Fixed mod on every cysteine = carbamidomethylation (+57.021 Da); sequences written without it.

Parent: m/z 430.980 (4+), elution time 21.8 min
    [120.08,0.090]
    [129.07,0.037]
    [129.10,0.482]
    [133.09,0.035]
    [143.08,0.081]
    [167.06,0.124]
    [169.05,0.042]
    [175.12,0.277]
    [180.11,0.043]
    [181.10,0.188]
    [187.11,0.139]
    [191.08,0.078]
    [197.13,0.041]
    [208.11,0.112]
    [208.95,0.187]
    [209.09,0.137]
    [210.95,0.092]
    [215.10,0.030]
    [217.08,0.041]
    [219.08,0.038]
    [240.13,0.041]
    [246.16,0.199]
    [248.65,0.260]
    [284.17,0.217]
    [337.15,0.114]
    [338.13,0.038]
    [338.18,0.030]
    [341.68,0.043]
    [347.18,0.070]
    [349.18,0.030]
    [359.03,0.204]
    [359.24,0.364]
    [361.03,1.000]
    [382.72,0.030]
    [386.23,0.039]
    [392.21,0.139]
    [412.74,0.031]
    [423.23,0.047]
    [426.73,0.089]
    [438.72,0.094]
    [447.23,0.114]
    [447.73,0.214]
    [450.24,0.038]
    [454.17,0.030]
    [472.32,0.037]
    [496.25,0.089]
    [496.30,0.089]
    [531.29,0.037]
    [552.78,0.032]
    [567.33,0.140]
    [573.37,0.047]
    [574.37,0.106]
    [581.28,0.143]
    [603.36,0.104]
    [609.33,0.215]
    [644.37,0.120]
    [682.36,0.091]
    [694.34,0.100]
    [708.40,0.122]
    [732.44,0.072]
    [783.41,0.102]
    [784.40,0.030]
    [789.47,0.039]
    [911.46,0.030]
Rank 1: QPELKDVQTDAHLAR
Reliability: 99%
Elemental formula: C73H121N23O25 | Monoisotopic mass: 1719.8904 Da | Explained intensity: 40% | Source protein: Succinate dehydrogenase flavoprotein subunit (CCNA_03642, A0A0H3CCQ9) | Position in protein: 430-444 | Neutral mass: 1719.891 Da
Fragment annotation: 175.12 [y1], 208.11 [b2-H2O], 209.09 [b2-NH3], 246.16 [y2], 248.65 [y4++], 284.17 [y5++], 337.15 [b3-H2O], 338.13 [b3-NH3], 341.68 [y6++], 347.18 [b6-H2O++], 359.24 [y3], 392.21 [y7++], 426.73 [prec-NH3++++], 447.23 [y8-H2O++], 447.73 [y8-NH3++], 450.24 [b4-H2O], 496.30 [y4], 567.33 [y5], 682.36 [y6], 694.34 [b6-NH3], 783.41 [y7], 911.46 [y8]
Probable second peptide in the scan: MGSGDHVIFSSR (3+, m/z 431.54): 349.18 [y3], 496.25 [y4], 609.33 [y5], 708.40 [y6]

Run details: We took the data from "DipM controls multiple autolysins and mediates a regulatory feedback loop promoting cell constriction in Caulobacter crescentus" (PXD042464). Sample organism: Caulobacter vibrioides. The sample: strain: NA1000 derivative; material: cells; extract: anti-FLAG co-immunoprecipitation after formaldehyde crosslinking. The digesting enzyme was trypsin. Peptides were fragmented with HCD and the spectra were recorded on Q Exactive Plus.